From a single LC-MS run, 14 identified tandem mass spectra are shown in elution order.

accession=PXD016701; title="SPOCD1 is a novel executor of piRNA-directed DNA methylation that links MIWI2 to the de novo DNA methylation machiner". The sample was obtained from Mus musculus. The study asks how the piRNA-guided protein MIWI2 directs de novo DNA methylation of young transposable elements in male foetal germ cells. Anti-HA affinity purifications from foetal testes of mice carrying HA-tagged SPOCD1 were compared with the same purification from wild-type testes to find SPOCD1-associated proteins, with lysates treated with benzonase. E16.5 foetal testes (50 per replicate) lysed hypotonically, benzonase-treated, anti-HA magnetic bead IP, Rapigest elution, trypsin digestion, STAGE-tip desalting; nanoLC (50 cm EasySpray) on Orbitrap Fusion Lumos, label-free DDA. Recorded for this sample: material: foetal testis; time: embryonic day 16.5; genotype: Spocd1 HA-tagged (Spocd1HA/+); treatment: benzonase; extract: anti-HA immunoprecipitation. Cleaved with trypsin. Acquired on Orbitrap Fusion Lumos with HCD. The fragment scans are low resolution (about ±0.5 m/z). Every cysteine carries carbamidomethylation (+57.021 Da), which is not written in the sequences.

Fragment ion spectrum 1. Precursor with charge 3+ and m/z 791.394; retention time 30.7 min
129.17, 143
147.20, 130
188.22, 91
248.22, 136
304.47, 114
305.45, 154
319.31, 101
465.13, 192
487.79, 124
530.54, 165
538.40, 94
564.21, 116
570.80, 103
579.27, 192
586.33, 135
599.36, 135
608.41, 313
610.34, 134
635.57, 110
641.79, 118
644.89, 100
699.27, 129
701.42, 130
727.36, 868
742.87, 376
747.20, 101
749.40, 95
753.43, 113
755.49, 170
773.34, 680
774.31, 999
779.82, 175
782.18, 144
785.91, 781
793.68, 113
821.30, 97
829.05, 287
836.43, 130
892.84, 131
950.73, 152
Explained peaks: [(773.34, "b_7"), (742.87, "b_21³⁺"), (608.41, "b_11²⁺"), (829.05, "y_16²⁺"), (579.27, "y_11²⁺"), (950.73, "y_18²⁺"), (129.17, "y_1-H2O"), (248.22, "y_2"), (599.36, "b_11-H2O²⁺"), (892.84, "y_17²⁺"), (147.20, "y_1"), (836.43, "y_8"), (699.27, "b_6-NH3"), (319.31, "y_3"), (749.40, "y_7"), (188.22, "a_2")]
Proposed peptides: {"NTEKDKGEQGKPSHSETSLATK": 0.99}
Chemical formula: C97H162N30O39
Cleavages seen: 10 of 21
Protein match: Nuclear speckle splicing regulatory protein 1 (Nsrp1, Q5NCR9)
Protein positions: 462-483
Order not fixed by the main ion series: N1-K4, E8-K11, P12-H14, E16-L19

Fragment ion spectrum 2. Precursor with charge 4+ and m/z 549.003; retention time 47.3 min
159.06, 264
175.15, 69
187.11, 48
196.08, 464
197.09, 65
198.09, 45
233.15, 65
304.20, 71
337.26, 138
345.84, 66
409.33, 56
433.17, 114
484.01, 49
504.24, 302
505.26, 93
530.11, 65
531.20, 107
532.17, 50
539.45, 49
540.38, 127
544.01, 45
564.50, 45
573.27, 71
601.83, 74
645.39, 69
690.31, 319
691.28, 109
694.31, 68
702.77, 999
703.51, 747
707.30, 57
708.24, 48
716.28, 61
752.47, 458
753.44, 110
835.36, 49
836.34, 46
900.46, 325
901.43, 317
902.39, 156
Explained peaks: [(702.77, "b_14²⁺"), (752.47, "b_15²⁺"), (690.31, "y_5"), (504.24, "y_4"), (159.06, "Imm-W"), (433.17, "y_3"), (691.28, "y_5+i"), (505.26, "y_4+i"), (601.83, "b_12²⁺"), (304.20, "y_2"), (573.27, "b_11²⁺"), (645.39, "b_13²⁺"), (175.15, "y_1"), (345.84, "y_5²⁺")]
Proposed peptides: {"NRGSERPSSSSGSDVWAEER": 0.99}
Chemical formula: C87H137N31O36
Cleavages seen: 9 of 19
Protein match: Tudor domain-containing protein 3 (Tdrd3, Q91W18)
Protein positions: 448-467
Order not fixed by the main ion series: N1-S11

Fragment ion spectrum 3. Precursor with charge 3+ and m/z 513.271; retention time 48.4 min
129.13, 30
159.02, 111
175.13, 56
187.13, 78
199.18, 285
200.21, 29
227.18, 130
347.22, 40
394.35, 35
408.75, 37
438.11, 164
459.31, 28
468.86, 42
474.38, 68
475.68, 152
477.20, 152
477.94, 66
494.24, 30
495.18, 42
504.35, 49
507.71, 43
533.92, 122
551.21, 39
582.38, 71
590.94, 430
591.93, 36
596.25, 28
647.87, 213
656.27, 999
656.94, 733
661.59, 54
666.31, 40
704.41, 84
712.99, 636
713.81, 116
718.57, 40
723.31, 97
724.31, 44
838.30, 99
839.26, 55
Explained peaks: [(656.27, "y_11²⁺"), (712.99, "y_12²⁺"), (590.94, "y_10²⁺"), (199.18, "a_2"), (438.11, "y_11³⁺"), (477.20, "y_8²⁺"), (475.68, "b_8²⁺ or y_12³⁺"), (227.18, "b_2"), (533.92, "y_9²⁺"), (175.13, "y_1"), (408.75, "y_7²⁺"), (459.31, "y_4")]
Proposed peptides: {"ILMNLHNNEAGRR": 0.99}
Chemical formula: C63H108N24O19S
Cleavages seen: 8 of 12
Protein match: Protein Wnt-5a (Wnt5a, P22725)
Protein positions: 216-228
Order not fixed by the main ion series: N7-E9, A10-R12

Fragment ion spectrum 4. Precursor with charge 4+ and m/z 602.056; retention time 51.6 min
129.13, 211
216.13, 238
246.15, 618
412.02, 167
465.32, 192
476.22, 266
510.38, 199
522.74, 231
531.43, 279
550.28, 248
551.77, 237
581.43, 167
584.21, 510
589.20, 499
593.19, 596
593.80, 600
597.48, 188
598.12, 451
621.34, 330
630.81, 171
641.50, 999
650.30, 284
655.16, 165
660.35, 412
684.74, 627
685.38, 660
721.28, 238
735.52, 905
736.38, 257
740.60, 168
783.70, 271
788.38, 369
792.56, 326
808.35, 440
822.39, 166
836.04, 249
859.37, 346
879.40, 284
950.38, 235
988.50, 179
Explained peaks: [(641.50, "y_11²⁺"), (735.52, "y_13²⁺"), (684.74, "y_12²⁺"), (246.15, "y_2"), (621.34, "b_6"), (792.56, "y_14²⁺"), (531.43, "y_9²⁺"), (476.22, "y_4"), (836.04, "y_15²⁺"), (550.28, "b_5"), (412.02, "b_8²⁺"), (822.39, "b_8")]
Proposed peptides: {"KPNPLANSNTSGYSELKKDDAR": 0.90}
Chemical formula: C101H165N31O37
Cleavages seen: 10 of 21
Protein match: E3 ubiquitin-protein ligase TRIP12 (Trip12, G5E870)
Protein positions: 832-853
Order not fixed by the main ion series: K1-L5, G12-Y13, S14-K18, A21-R22

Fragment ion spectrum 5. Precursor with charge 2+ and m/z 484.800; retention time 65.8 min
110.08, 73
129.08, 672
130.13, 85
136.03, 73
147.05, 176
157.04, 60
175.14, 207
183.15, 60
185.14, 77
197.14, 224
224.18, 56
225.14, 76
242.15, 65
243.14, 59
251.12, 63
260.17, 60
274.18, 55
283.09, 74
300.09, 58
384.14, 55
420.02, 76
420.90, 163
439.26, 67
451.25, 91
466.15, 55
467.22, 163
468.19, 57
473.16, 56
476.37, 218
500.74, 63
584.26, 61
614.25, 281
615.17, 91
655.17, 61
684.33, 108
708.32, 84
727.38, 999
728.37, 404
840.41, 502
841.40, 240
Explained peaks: [(727.38, "y_5"), (840.41, "y_6"), (728.37, "y_5+i"), (614.25, "y_4"), (841.40, "y_6+i"), (175.14, "y_1"), (420.90, "y_6²⁺"), (615.17, "y_4+i"), (451.25, "y_3"), (225.14, "b_2-NH3"), (136.03, "Imm-Y"), (242.15, "b_2"), (157.04, "y_1-H2O"), (224.18, "b_2-H2O")]
Proposed peptides: {"KILYYLR": 0.99}
Chemical formula: C48H77N11O10
Cleavages seen: 5 of 6
Protein match: F-box only protein 21 (Fbxo21, Q8VDH1)
Protein positions: 168-174
Order not fixed by the main ion series: Y5-L6

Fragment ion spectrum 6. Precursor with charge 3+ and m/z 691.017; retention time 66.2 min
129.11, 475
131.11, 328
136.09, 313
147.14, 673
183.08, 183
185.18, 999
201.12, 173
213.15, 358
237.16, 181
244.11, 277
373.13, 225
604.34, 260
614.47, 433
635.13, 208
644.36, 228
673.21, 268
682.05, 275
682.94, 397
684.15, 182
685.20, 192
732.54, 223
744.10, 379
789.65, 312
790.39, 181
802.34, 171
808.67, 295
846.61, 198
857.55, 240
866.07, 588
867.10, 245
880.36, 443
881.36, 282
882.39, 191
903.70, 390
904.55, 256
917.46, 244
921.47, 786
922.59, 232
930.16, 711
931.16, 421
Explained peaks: [(185.18, "a_2"), (930.16, "y_17²⁺"), (147.14, "y_1"), (866.07, "y_16²⁺"), (129.11, "y_1-H2O"), (744.10, "y_14²⁺"), (213.15, "b_2"), (808.67, "y_15²⁺"), (917.46, "y_9"), (644.36, "y_12²⁺"), (685.20, "p-H2O³⁺"), (802.34, "y_8")]
Proposed peptides: {"LVQDEAQELQDAQAKAGEK": 0.90}
Chemical formula: C86H143N25O34
Cleavages seen: 8 of 18
Protein match: Melanoma-associated antigen B4 (Mageb4, A2A9R3)
Protein positions: 17-35
Order not fixed by the main ion series: L1-V2, A6-Q7, E8-Q10, A12-E18

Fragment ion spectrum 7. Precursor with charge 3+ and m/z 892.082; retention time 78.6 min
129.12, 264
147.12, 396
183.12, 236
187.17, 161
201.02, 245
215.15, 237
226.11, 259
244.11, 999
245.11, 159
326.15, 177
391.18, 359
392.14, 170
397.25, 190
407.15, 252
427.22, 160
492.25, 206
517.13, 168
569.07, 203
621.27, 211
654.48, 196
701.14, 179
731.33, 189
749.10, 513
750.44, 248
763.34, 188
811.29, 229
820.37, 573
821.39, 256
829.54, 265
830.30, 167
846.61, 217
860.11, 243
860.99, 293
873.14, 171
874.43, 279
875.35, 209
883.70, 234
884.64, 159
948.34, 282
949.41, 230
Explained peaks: [(244.11, "y_2"), (820.37, "y_7"), (147.12, "y_1"), (391.18, "y_3"), (948.34, "y_8"), (129.12, "y_1-H2O"), (226.11, "y_2-H2O"), (821.39, "y_7+i"), (215.15, "a_2"), (811.29, "b_7-H2O or b_15-H2O²⁺"), (621.27, "y_5"), (492.25, "y_4"), (654.48, "b_12-H2O²⁺"), (731.33, "y_6-H2O"), (763.34, "b_14²⁺"), (701.14, "b_6"), (427.22, "b_4-H2O")]
Proposed peptides: {"ELDSQQQNGPIDAENSQAQETFPK": 0.90}
Chemical formula: C111H172N32O45
Cleavages seen: 9 of 23
Protein match: Telomerase-binding protein EST1A (Smg6, P61406)
Protein positions: 99-122
Order not fixed by the main ion series: E1-Q6, Q7-E14, N15-S16, A18-Q19

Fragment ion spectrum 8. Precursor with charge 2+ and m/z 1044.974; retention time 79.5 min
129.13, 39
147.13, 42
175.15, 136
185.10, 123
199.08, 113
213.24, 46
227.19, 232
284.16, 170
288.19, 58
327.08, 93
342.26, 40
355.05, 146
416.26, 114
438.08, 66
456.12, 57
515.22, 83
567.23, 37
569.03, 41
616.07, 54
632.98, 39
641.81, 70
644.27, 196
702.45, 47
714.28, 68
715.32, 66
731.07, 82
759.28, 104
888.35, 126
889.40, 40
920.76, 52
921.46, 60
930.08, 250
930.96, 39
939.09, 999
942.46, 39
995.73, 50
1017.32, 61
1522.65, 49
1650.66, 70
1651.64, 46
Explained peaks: [(939.09, "y_16²⁺"), (930.08, "y_16-H2O²⁺"), (644.27, "y_5"), (175.15, "y_1"), (888.35, "y_7"), (185.10, "a_2"), (416.26, "y_3"), (759.28, "y_6"), (515.22, "y_4"), (1650.66, "y_14"), (1017.32, "y_8"), (288.19, "y_2"), (995.73, "y_17²⁺"), (1522.65, "y_12"), (702.45, "y_11-H2O²⁺"), (1651.64, "y_14+i"), (213.24, "b_2"), (889.40, "y_7+i"), (567.23, "b_6")]
Proposed peptides: {"VLPEGATCDEEEDEVQLR": 0.99}
Chemical formula: C85H137N23O36S
Cleavages seen: 12 of 17
Order not fixed by the main ion series: P3-E4, G5-A6, T7-E10

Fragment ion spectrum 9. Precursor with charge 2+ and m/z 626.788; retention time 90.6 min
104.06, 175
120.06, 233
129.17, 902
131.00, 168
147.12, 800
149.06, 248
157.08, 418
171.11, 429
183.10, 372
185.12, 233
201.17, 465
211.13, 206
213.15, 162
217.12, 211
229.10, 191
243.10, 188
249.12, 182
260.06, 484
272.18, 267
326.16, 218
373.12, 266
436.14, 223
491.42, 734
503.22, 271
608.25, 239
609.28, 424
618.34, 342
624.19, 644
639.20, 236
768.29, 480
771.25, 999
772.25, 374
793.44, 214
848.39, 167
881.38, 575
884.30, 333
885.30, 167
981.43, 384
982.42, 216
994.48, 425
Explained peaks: [(771.25, "y_6"), (129.17, "a_2 or y_1-H2O"), (147.12, "y_1"), (491.42, "y_8²⁺"), (624.19, "y_5"), (157.08, "b_2"), (981.43, "y_8"), (772.25, "y_6+i"), (884.30, "y_7"), (272.18, "b_3"), (120.06, "Imm-F"), (436.14, "y_3"), (982.42, "y_8+i"), (104.06, "Imm-M"), (885.30, "y_7+i")]
Proposed peptides: {"GVDPLFGMCEK": 0.99}
Chemical formula: C54H85N13O17S2
Cleavages seen: 7 of 10
Protein match: Integrator complex subunit 4 (Ints4, Q8CIM8)
Protein positions: 744-754
Order not fixed by the main ion series: G1-V2, G7-M8, C9-E10

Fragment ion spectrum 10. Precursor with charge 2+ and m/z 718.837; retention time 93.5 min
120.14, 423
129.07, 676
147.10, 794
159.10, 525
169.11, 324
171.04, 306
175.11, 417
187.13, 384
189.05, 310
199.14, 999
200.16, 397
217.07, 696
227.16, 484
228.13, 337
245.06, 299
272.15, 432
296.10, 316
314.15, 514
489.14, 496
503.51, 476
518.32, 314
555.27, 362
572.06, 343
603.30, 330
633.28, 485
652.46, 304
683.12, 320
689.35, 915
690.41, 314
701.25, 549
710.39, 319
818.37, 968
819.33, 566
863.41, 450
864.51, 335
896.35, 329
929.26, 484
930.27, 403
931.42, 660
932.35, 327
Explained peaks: [(818.37, "y_6"), (689.35, "y_5"), (217.07, "b_2"), (931.42, "y_7"), (819.33, "y_6+i"), (159.10, "Imm-W"), (489.14, "y_3"), (175.11, "y_1"), (932.35, "y_7+i"), (690.41, "y_5+i"), (189.05, "a_2")]
Proposed peptides: {"DTDSSLESLQWR": 0.99}
Chemical formula: C60H93N17O24
Cleavages seen: 6 of 11
Protein match: MORC family CW-type zinc finger protein 1 (Morc1, Q9WVL5)
Protein positions: 461-472
Order not fixed by the main ion series: D1-T2, D3-S5, S8-L9, Q10-W11

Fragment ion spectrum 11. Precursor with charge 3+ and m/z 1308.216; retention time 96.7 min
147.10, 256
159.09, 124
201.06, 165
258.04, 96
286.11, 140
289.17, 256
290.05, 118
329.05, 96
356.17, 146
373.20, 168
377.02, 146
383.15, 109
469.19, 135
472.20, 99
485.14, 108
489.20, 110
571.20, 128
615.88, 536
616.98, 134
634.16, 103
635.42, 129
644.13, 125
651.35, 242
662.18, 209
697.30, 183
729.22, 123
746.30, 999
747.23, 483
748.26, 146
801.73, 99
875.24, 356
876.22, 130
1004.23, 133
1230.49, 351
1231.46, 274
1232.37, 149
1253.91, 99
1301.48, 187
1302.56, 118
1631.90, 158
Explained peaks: [(746.30, "y_6"), (615.88, "y_10²⁺"), (747.23, "y_6+i"), (875.24, "y_7"), (1230.49, "y_10"), (1231.46, "y_10+i"), (289.17, "y_2"), (651.35, "y_11²⁺"), (662.18, "b_6"), (1301.48, "y_11"), (373.20, "b_4"), (286.11, "b_3"), (876.22, "y_7+i"), (644.13, "b_6-H2O"), (159.09, "Imm-W"), (729.22, "y_6-NH3 or y_13²⁺"), (1302.56, "y_11+i"), (489.20, "y_4"), (634.16, "a_6"), (472.20, "y_4-NH3"), (258.04, "a_3")]
Proposed peptides: {"ADVSCEPLEEVEKCSDSQSWEGVAPEEEPCAENR": 0.90}
Chemical formula: C159H244N44O66S3
Cleavages seen: 9 of 33
Order not fixed by the main ion series: A1-V3, C5-E6, P7-V23, P25-E27, P29-C30, A31-E32, N33-R34

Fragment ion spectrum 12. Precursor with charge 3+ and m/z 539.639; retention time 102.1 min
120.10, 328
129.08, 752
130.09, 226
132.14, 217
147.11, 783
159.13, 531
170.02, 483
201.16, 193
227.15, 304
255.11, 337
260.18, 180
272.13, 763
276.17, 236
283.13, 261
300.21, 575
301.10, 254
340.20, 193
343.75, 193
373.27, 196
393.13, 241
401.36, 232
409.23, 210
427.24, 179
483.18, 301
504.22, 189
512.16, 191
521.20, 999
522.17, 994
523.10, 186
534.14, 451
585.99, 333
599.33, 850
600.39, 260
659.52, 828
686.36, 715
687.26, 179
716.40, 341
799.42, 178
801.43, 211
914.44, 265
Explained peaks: [(599.33, "y_5"), (659.52, "y_11²⁺"), (147.11, "y_1"), (272.13, "a_2"), (129.08, "y_1-H2O"), (686.36, "y_6"), (300.21, "b_2 or y_5²⁺"), (159.13, "Imm-W"), (716.40, "y_12²⁺"), (585.99, "y_10²⁺"), (120.10, "Imm-F"), (914.44, "y_8"), (283.13, "b_2-NH3"), (600.39, "y_5+i"), (373.27, "y_3"), (343.75, "y_6²⁺"), (260.18, "y_2"), (687.26, "y_6+i"), (799.42, "y_7")]
Proposed peptides: {"WIFKQDLSPELLK": 0.99}
Chemical formula: C78H121N17O20
Cleavages seen: 10 of 12
Protein match: Rab3 GTPase-activating protein non-catalytic subunit (Rab3gap2, Q8BMG7)
Protein positions: 943-955
Order not fixed by the main ion series: K4-Q5, P9-E10

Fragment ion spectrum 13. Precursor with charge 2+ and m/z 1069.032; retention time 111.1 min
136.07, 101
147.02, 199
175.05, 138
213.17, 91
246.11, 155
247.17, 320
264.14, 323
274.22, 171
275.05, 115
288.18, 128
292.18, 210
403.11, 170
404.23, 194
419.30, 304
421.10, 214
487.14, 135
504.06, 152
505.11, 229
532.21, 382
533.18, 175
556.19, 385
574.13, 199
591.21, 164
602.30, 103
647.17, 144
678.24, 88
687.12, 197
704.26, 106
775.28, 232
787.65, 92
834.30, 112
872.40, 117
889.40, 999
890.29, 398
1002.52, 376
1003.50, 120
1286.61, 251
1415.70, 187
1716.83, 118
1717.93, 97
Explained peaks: [(889.40, "y_7"), (890.29, "y_7+i"), (532.21, "y_4"), (1002.52, "y_8"), (264.14, "a_2"), (419.30, "y_3"), (1286.61, "y_11"), (775.28, "y_6"), (505.11, "b_4-NH3"), (421.10, "b_3"), (292.18, "b_2"), (404.23, "b_3-NH3"), (1415.70, "y_12"), (533.18, "y_4+i"), (403.11, "b_3-H2O"), (591.21, "b_5-H2O"), (504.06, "b_4-H2O"), (647.17, "y_5"), (175.05, "y_1"), (288.18, "y_2"), (1003.50, "y_8+i"), (1716.83, "y_15"), (872.40, "y_7-NH3"), (834.30, "b_7-NH3"), (704.26, "b_6-H2O"), (136.07, "Imm-Y"), (1717.93, "y_15+i")]
Proposed peptides: {"QYETSLEGNLINQDIMLR": 0.99}
Chemical formula: C91H149N25O32S
Cleavages seen: 12 of 17
Protein match: Tyrosine-protein phosphatase non-receptor type 13 (Ptpn13, Q64512)
Protein positions: 455-472
Order not fixed by the main ion series: Q1-Y2, T4-L6, G8-L10

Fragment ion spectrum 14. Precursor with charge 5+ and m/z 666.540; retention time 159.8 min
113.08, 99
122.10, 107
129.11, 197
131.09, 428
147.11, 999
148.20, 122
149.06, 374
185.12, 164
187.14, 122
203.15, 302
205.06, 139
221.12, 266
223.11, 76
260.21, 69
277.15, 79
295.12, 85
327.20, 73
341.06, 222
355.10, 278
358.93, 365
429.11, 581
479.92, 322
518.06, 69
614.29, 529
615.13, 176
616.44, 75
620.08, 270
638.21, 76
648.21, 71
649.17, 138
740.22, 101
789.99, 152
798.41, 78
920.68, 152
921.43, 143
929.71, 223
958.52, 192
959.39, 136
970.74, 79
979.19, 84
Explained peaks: [(147.11, "y_1"), (614.29, "y_6"), (131.09, "y_2²⁺"), (358.93, "y_3"), (479.92, "y_9²⁺"), (929.71, "b_17²⁺"), (129.11, "y_1-H2O"), (958.52, "y_9"), (615.13, "y_6+i"), (920.68, "b_17-H2O²⁺"), (959.39, "y_9+i"), (979.19, "b_18²⁺"), (798.41, "b_15²⁺"), (648.21, "b_6"), (260.21, "y_2")]
Proposed peptides: {"QHHSSAHNKDIALGVFDVVVTDPSCPASVLK": 0.90}
Chemical formula: C145H230N42O46S
Cleavages seen: 9 of 30
Order not fixed by the main ion series: Q1-A6, H7-V15, F16-D17, V19-D22, P23-C25, P26-S28